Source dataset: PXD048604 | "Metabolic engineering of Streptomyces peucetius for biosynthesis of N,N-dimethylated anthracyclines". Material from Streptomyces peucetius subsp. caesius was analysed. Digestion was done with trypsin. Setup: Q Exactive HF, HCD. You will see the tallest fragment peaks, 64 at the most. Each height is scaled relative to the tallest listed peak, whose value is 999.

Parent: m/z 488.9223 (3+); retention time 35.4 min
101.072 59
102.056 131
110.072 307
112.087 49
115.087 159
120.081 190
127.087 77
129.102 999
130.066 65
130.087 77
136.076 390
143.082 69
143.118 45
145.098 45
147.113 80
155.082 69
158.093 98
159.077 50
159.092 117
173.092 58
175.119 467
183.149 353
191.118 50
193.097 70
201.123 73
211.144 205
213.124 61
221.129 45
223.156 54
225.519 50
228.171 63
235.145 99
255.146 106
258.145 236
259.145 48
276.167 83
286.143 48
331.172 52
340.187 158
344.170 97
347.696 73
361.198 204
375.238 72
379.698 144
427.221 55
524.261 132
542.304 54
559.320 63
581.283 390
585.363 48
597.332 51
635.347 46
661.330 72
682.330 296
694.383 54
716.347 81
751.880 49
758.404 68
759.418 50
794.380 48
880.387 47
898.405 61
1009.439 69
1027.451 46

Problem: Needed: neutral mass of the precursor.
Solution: 1463.745 Da, where the mass equals 3 times (m/z − 1.00728).

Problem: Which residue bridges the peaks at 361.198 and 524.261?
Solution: Taking the difference yields 163.063, in agreement with tyrosine (Y), residue mass 163.063.

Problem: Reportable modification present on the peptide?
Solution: No reportable modification.

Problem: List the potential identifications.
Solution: VKPLESETGYWR (prob. 0.98)

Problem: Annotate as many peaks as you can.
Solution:
175.119: y1
361.198: y2
524.261: y3
581.283: y4
682.330: y5
898.405: y7
1027.451: y8
228.171: b2
158.093: y1-17
344.170: y2-17
880.387: y7-18
1009.439: y8-18
211.144: b2-17
340.187: int PLE
427.221: int PLES
102.056: immonium E
112.087: immonium R-17
136.076: immonium Y
159.092: immonium W

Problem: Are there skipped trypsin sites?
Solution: The peptide contains none.